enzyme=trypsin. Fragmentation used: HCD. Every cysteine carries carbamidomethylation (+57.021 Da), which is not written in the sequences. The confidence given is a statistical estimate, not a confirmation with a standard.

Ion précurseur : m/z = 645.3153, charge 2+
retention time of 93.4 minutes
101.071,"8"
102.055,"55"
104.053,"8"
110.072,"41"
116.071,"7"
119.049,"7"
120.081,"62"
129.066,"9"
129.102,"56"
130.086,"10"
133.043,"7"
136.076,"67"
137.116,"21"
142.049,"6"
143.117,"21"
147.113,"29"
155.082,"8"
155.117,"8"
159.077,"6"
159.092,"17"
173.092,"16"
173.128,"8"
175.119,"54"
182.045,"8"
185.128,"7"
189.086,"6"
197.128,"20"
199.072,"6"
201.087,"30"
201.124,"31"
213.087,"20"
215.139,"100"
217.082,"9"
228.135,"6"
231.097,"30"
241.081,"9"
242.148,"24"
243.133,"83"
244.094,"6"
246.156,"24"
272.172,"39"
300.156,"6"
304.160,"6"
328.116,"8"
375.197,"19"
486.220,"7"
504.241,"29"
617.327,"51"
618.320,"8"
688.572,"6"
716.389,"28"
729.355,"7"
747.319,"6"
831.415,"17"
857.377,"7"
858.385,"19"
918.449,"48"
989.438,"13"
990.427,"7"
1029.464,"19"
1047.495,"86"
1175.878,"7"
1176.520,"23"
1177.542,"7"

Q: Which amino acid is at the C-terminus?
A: Residue: arginine (R).

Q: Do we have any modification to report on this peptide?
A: Yes. On the peptide: deamidation on Q8.

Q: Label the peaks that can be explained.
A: 175.12 y1 +R, 246.16 y2 +A, 375.20 y3 +E, 504.24 y4 +Q(deam), 617.33 y5 +L, 716.39 y6 +V, 831.42 y7 +D, 918.45 y8 +S, 1047.50 y9 +E, 1176.52 y10 +E, 243.13 b2 +LE, 300.16 y5-H2O++, 215.14 a2, 173.09 internal EA-CO, 189.09 internal ES-CO, 199.07 internal ES-H2O, 201.09 internal EA, 217.08 internal ES, 102.06 E immonium

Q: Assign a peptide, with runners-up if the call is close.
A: LEESDVLQ(deam)EAR
Reliability: confident, 99%
Other contenders: n/a

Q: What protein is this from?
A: Mitochondrial import inner membrane translocase subunit TIM44 (TIMM44, O43615), residues 91 to 101.

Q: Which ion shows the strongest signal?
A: That peak, m/z 215.139, is a2: the first 2 residues (LE), charge 1+, minus CO.

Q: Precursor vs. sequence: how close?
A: A theoretical m/z of 645.3146 puts the error at +1.1 ppm.

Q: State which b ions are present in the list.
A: b2.